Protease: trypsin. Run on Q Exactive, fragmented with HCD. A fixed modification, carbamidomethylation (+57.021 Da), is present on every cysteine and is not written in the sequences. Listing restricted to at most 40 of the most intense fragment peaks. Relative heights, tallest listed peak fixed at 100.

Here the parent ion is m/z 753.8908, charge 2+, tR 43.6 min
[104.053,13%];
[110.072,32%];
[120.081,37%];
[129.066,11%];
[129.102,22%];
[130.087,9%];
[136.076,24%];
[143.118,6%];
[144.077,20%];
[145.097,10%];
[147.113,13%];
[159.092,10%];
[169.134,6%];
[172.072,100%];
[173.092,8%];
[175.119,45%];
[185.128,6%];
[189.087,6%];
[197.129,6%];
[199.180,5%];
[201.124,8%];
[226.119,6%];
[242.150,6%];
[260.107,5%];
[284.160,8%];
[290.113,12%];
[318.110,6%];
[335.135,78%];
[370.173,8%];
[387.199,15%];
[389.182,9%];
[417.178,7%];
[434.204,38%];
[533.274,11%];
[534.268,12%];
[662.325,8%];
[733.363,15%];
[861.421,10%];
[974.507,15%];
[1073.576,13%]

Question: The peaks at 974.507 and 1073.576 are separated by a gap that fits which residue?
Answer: Between the peaks lies a gap of 99.069, matching valine (V), for which the residue mass is 99.068.

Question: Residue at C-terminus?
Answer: Residue: arginine (R).

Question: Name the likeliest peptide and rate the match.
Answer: [+43.0058]-QYVVLQAQFPDR - 0.90

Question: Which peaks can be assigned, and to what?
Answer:
- Imm-F, 120.081
- Imm-Y, 136.076
- a1, 144.077
- b1, 172.072
- y1, 175.119
- int(LQ), 242.150
- b2-NH3, 318.110
- b2, 335.135
- y3-NH3, 370.173
- y3, 387.199
- b3-NH3, 417.178
- b3, 434.204
- b4, 533.274
- y4, 534.268
- y5, 662.325
- y6, 733.363
- y7, 861.421
- y8, 974.507
- y9, 1073.576

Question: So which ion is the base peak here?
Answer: What appears at m/z 172.072 is b1, namely the first residue (Q), charge 1+.

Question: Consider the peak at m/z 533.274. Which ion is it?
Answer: m/z 533.274 represents b4, namely the first 4 residues (QYVV), charge 1+.